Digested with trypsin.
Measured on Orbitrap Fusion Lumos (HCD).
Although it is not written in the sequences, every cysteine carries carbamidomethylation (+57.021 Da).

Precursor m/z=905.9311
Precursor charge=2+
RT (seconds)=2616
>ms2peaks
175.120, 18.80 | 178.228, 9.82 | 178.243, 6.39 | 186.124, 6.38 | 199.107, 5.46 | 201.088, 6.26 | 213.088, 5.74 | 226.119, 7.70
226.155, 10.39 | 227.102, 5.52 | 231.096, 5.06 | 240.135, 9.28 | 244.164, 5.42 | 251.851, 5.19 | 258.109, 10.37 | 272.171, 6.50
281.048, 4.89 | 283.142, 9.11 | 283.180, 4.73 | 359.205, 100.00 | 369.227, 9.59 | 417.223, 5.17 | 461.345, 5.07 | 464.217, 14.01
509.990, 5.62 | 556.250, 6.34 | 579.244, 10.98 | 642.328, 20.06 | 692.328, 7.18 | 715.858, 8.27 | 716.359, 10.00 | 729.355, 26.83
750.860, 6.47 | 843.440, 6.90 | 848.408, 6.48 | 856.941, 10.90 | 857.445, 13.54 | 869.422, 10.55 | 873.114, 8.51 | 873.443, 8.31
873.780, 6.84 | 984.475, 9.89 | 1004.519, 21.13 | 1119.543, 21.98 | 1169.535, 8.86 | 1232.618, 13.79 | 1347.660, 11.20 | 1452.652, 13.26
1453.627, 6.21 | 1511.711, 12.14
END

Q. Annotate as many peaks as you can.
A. 175.12 [y1], 186.12 [int. GK], 213.09 [int. DP], 283.14 [b3-18], 359.21 [y3], 464.22 [b4], 579.24 [b5], 642.33 [y6], 692.33 [b6], 729.36 [y7], 848.41 [y15^2+], 857.45 [y8], 1004.52 [y9], 1119.54 [y10], 1169.54 [b10], 1232.62 [y11], 1347.66 [y12], 1452.65 [b13]

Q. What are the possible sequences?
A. DGKYDLDFKSPADPSR
Match confidence: 0.99
Lower-ranked matches: none in contention